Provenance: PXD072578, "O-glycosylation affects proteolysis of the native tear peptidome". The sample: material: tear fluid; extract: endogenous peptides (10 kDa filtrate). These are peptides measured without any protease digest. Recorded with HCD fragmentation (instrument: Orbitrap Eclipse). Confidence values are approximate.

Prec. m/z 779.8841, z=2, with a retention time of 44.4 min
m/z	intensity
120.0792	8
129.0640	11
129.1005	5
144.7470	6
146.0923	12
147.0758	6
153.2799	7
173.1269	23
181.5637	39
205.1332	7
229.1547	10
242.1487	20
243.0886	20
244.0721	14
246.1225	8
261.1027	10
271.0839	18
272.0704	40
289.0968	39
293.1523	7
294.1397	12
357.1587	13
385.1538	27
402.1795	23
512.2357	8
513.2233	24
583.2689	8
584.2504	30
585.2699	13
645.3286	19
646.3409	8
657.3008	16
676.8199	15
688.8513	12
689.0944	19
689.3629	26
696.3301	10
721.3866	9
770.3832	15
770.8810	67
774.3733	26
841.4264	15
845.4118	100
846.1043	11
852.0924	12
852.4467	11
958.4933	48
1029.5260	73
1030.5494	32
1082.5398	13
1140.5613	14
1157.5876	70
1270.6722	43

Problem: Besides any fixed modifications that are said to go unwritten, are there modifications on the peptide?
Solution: Yes, carbamidomethylation on C2.

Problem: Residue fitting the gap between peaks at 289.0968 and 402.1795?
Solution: Gap 113.0827: leucine or isoleucine (L/I), residue mass 113.0841.

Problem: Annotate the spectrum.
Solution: 645.3286 is y6; 774.3733 is y7 +E; 845.4118 is y8 +A; 958.4933 is y9 +I; 1029.5260 is y10 +A; 1157.5876 is y11 +Q; 1270.6722 is y12 +I; 289.0968 is b2 +QC(+57.02); 402.1795 is b3 +I; 1140.5613 is y11-NH3; 271.0839 is b2-H2O; 272.0704 is b2-NH3; 385.1538 is b3-NH3; 583.2689 is b5-H2O; 584.2504 is b5-NH3; 676.8199 is b12-H2O++; 261.1027 is a2; 770.8810 is precursor-H2O++; 242.1487 is internal IQ

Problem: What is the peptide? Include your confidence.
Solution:
1. QC(+57.02)IQAIAENRADAV [99%]

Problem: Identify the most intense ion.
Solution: m/z 845.4118 is y8: the last 8 residues (AENRADAV), charge 1+.

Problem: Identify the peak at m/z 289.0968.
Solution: The ion observed at m/z 289.0968 is b2. It represents the first 2 residues (QC), charge 1+.

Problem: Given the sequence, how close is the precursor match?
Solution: That is an error of -2.1 ppm, since the calculated m/z is 779.8857.